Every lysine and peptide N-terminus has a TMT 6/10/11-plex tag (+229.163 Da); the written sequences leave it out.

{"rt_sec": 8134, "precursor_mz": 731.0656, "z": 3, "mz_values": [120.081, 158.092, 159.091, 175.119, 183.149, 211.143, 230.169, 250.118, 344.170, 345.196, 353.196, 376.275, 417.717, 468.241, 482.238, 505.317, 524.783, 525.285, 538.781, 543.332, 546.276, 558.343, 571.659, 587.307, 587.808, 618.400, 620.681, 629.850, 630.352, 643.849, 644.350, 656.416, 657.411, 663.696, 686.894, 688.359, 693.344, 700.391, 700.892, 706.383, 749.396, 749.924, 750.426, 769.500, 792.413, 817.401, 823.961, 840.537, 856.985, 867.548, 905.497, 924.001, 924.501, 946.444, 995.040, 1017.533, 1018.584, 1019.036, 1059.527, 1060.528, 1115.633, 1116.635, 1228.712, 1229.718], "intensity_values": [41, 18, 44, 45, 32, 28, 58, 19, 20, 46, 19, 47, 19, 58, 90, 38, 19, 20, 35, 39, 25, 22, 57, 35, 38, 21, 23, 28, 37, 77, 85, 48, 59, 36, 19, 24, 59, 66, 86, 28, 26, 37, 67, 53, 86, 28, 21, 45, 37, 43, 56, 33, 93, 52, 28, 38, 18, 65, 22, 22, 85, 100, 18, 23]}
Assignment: DFGREELPLIVFANWR (near certain, 99%)
Modifications: only the fixed ones
Formula: C100[13C]4H156N25[15N]O26
Monoisotopic mass: 2190.1789 Da
Taxon: Drosophila melanogaster
Order not shown by the fragments: F2-R4, A13-W15
Peak annotations: Imm-F 120.081; y1-NH3 158.092; Imm-W 159.091; y1 175.119; int. LP-CO 183.149; int. LP 211.143; cleaved tag 230.169; y2-NH3 344.170; b1 345.196; b4++ 353.196; b5++ 417.717; b6++ 482.238; b7++ 538.781; y4 546.276; b8++ 587.307; b8++ isotope 587.808; b9++ 643.849; b9++ isotope 644.350; b4-NH3 688.359; y5 693.344; b10++ 700.391; b10++ isotope 700.892; b11++ 749.924; y6 792.413; b5-NH3 817.401; y7 905.497; y15++ 924.001; b6-NH3 946.444; y8 1018.584; b7-NH3 1059.527; b7-NH3 isotope 1060.528; y9 1115.633; y9 isotope 1116.635; y10 1228.712; y10 isotope 1229.718

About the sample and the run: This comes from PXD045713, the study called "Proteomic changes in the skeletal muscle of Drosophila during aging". Sampled organism(s): Drosophila melanogaster. The sample: run type: fraction series; strain: w1118; material: thorax (skeletal muscle), male; mixed conditions: age 1 week and 8 weeks; fraction: 3. Digested with trypsin. Spectra were acquired by HCD fragmentation; the instrument was Orbitrap Fusion.